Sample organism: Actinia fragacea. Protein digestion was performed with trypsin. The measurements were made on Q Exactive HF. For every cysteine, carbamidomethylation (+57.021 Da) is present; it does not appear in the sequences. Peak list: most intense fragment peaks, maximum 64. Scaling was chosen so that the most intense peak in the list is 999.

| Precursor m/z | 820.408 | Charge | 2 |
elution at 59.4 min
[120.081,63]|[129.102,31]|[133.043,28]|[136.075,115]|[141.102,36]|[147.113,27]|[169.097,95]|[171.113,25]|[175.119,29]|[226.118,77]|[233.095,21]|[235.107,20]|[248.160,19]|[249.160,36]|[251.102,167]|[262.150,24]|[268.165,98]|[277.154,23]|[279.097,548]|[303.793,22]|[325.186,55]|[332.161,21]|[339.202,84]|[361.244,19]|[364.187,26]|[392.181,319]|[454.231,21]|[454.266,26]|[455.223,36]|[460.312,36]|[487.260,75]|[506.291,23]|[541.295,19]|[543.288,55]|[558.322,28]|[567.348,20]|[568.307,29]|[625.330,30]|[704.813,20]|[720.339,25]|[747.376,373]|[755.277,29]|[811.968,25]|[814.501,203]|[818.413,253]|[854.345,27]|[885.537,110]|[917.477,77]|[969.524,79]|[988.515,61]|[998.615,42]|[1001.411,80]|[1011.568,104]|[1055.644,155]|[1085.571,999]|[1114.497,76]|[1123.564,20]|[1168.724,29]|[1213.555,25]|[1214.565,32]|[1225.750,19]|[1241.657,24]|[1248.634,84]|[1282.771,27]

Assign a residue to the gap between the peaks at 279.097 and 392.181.
The distance between the peaks is 113.084, which fits the residue mass of leucine or isoleucine (L/I), 113.084.

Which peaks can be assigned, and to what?
- 175.12: y1+
- 487.26: y5+
- 747.38: y7+
- 818.41: y8+
- 917.48: y9+
- 988.52: y10+
- 1085.57: y11+
- 543.29: y11++
- 1248.63: y12+
- 279.10: b2+
- 392.18: b3+
- 251.10: a2+
- 364.19: a3+
- 141.10: internal PA-CO
- 169.10: internal PA
- 171.11: internal AV
- 249.16: internal YL-CO
- 268.17: internal PAV
- 277.15: internal YL
- 332.16: internal YPA
- 339.20: internal PAVA
- 136.08: Imm-Y

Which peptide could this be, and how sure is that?
1. DYLYPAVAPYPGTGR: 99%

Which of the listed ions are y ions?
y1, y5, y7, y8, y9, y10, y11 and y12.

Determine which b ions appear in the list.
b2 and b3.

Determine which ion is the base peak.
The signal at m/z 1085.571 is annotated y11+: the last 11 residues (PAVAPYPGTGR), charge 1+.

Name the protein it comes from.
Spermatogenesis-associated protein 6-like (LOC116297341, A0A6P8I8K9, Actinia tenebrosa), residues 108 to 122.